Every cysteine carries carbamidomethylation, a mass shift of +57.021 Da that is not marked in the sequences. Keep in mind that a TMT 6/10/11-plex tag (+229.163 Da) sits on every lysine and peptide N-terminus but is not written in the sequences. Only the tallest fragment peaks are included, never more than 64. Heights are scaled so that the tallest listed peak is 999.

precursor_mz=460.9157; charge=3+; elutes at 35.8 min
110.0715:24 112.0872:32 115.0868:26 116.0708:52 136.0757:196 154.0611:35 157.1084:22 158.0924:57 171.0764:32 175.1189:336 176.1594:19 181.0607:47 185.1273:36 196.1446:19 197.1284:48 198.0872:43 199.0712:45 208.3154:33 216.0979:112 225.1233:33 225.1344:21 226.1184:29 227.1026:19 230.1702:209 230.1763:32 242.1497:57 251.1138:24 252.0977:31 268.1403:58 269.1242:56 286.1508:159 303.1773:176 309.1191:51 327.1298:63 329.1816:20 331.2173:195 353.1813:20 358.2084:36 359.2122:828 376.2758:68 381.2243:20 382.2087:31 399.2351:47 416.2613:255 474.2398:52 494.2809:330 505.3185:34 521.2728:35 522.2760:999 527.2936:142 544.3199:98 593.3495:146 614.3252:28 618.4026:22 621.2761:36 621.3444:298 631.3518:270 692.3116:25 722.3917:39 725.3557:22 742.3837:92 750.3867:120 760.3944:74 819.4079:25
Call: EYVESQLQR
Reliability: 99%
Competing matches: nothing close
Mods: only the fixed ones | Calculated monoisotopic mass: 1379.7248 Da | Precursor mass error: +0.4 ppm | Matched intensity: 81% | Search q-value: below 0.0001 | From protein: Thioredoxin domain-containing protein 5 (TXNDC5, Q8NBS9) | Species: Homo sapiens | Stretches of unproven order: none
Ions assigned: 175.1189: y(1) +R, 303.1773: y(2) +Q, 416.2613: y(3) +L, 544.3199: y(4) +Q, 631.3518: y(5) +S, 760.3944: y(6) +E, 359.2122: b(1) +E, 522.2760: b(2) +Y, 621.3444: b(3) +V, 750.3867: b(4) +E, 157.1084: y(1)-18, 158.0924: y(1)-17, 286.1508: y(2)-17, 399.2351: y(3)-17, 527.2936: y(4)-17, 614.3252: y(5)-17, 742.3837: y(6)-18, 819.4079: b(5)-18, 331.2173: a(1), 494.2809: a(2), 593.3495: a(3), 722.3917: a(4), 198.0872: int(SQ-18), 216.0979: int(SQ), 242.1497: int(QL), 329.1816: int(SQL), 112.0872: R-17 immonium, 136.0757: Y immonium, 230.1702: intact tag

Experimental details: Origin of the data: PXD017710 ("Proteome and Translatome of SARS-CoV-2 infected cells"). The sample material stems from Homo sapiens. The sample: run type: fraction series; material: cells; fraction: 2. Peptides were produced with trypsin as the protease. MS/MS on Q Exactive HF, fragmentation by HCD.